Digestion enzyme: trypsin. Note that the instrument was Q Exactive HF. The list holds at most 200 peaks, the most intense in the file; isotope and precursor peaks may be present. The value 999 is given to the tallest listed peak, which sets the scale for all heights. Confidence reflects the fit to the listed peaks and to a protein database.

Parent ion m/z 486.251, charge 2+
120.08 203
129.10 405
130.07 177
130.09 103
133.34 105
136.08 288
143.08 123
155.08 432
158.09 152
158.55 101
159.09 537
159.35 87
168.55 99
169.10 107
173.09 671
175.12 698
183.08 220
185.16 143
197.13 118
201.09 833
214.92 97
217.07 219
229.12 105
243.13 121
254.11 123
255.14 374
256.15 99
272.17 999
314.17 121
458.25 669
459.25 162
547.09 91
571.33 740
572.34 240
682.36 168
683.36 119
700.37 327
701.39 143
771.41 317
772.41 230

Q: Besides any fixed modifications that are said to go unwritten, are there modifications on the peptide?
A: None.

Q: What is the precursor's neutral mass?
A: The value is 970.487 Da, the product of (m/z − 1.00728) and 2.

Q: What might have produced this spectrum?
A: EAAELWPR (secure, 99%)

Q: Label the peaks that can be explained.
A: 143.08 internal AA | 158.09 y1-NH3 | 159.09 immonium W | 173.09 a2 | 175.12 y1 | 183.08 b2-H2O | 201.09 b2 | 243.13 internal EL | 254.11 b3-H2O | 255.14 y2-NH3 | 256.15 y2-NH3 isotope | 272.17 y2 | 314.17 internal AEL | 458.25 y3 | 459.25 y3 isotope | 571.33 y4 | 572.34 y4 isotope | 700.37 y5 | 771.41 y6 | 772.41 y6 isotope

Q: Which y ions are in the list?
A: y1, y2, y3, y4, y5 and y6.

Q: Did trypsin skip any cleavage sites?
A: Missed sites: 0.